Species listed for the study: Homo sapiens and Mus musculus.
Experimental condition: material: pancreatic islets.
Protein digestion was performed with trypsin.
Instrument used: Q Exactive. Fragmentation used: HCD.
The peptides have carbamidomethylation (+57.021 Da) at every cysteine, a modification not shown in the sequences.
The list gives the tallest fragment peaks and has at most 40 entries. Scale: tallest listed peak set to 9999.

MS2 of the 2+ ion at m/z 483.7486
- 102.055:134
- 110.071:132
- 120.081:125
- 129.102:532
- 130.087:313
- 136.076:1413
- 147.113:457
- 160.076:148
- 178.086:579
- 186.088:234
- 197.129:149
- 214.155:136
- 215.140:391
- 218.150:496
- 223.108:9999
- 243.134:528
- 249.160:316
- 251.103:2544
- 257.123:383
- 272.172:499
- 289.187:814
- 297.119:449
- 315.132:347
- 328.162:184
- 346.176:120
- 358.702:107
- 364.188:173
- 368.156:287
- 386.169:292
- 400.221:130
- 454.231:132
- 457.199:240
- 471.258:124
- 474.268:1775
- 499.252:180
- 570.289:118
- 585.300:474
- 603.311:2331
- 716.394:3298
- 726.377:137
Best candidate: SYLEGQAAK (firm)
Chemical formula: C42H67N11O15; Calculated mass: 965.4818 Da; Share of listed intensity explained: 89%; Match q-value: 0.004
Ion assignments:
  147.11 y1 +K
  218.15 y2 +A
  289.19 y3 +A
  474.27 y5 +GQ
  603.31 y6 +E
  716.39 y7 +L
  358.70 y7^2
  251.10 b2 +SY
  364.19 b3 +L
  129.10 y1-18
  130.09 y1-17
  400.22 y4-17
  585.30 y6-18
  346.18 b3-18
  223.11 a2
  186.09 int. GQ
  215.14 int. LE-28
  243.13 int. LE
  257.12 int. GQA
  297.12 int. EGQ-18
  315.13 int. EGQ
  328.16 int. GQAA
  386.17 int. EGQA
  102.06 immonium E
  136.08 immonium Y